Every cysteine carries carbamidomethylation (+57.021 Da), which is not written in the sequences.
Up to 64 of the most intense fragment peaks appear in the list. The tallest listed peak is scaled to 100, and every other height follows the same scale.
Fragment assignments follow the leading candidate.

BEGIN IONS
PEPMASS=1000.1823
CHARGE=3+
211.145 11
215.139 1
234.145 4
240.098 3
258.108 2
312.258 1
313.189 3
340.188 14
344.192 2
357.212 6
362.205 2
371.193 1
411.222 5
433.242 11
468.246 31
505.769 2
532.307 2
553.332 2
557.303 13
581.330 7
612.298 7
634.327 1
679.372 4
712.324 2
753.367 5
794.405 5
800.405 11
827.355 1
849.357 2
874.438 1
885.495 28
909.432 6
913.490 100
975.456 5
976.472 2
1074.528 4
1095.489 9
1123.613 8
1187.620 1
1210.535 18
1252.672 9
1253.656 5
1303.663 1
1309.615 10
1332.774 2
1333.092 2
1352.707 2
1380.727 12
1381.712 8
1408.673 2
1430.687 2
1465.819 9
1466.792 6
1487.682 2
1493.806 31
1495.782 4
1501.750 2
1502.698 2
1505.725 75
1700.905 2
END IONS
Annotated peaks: y2 = 234.145, y3 = 362.205, y4 = 433.242, y5 = 532.307, y6 = 679.372, y6 2+ = 340.188, y7 = 794.405, y8 = 909.432, y10 = 1210.535, y11 = 1309.615, y12 = 1408.673, y13 = 1505.725, y13 2+ = 753.367, b5 = 557.303, b7 = 800.405, b8 = 913.490, b9 2+ = 505.769, b10 = 1123.613, b11 = 1252.672, b12 = 1380.727, b13 = 1493.806, y3-H2O = 344.192, a8 = 885.495, a13 = 1465.819, internal IP = 211.145, internal TL = 215.139, internal EQ-H2O = 240.098, internal EQ = 258.108, internal LEQ = 371.193, internal PVVD = 411.222, internal PLEQ = 468.246, internal PLEQL = 581.330
Interpretation: RATLDWGIPLEQLPVVDWDDFVAQSK, 99%
Formula: C138H208N34O41; Theoretical neutral mass: 2997.5236 Da; Error: +0.5 ppm; Share of listed intensity explained: 84%; Measured neutral mass: 2997.525 Da; Stretches of unproven order: R1-D5, W6-G7, D17-W18, S25-K26

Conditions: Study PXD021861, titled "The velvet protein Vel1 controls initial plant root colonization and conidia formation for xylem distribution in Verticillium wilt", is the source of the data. The sample under study is from Verticillium dahliae JR2. Sample details: strain: JR2; material: mycelium; medium: potato dextrose medium; time: 72 h growth; extract: GFP-Trap affinity pull-down. Peptides were produced with trypsin as the protease. Spectrometer: Q Exactive HF. Charge deconvolution was applied to those fragments whose charge was readable.